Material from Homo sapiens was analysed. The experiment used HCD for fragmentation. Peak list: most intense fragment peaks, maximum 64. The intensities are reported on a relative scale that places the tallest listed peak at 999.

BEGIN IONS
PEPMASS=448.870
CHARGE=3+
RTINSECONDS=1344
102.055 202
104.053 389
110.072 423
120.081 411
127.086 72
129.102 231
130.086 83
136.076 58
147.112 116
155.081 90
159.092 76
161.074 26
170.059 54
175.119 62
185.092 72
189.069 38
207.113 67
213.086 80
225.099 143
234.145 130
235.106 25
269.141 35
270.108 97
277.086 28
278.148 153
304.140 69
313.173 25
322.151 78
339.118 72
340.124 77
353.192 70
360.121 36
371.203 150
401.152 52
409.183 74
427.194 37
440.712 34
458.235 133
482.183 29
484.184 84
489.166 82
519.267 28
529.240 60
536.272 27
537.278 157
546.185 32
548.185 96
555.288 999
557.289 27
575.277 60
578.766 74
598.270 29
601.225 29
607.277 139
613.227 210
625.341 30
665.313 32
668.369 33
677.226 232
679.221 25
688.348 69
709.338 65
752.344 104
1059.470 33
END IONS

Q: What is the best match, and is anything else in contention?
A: MGPDM(ox)ELPSHSK (99%)

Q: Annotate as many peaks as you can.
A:
555.288	y5
110.072	imm. H
104.053	imm. M
677.226	b6
129.102	y1-H2O
613.227	b6-CH4SO
102.055	imm. E
537.278	y5-H2O
278.148	y5(2+)
371.203	y3
225.099	int SH
607.277	y11(2+)
458.235	y4
234.145	y2
147.112	y1
270.108	int GPD
548.185	b5
155.081	int GP
484.184	b5-CH4SO
130.086	y1-NH3
489.166	int PDM(ox)E
213.086	int PD
322.151	int PSH
578.766	y10(2+)
409.183	int PSHS
185.092	int PS
127.086	int GP-CO
353.192	y3-H2O
304.140	int PSH-H2O
575.277	y11-CH4SO(2+)
401.152	b4
189.069	b2
360.121	int PDM(ox)
269.141	y5-H2O(2+)
668.369	y6
1059.470	y9
598.270	y11-H2O(2+)
277.086	int M(ox)E
161.074	a2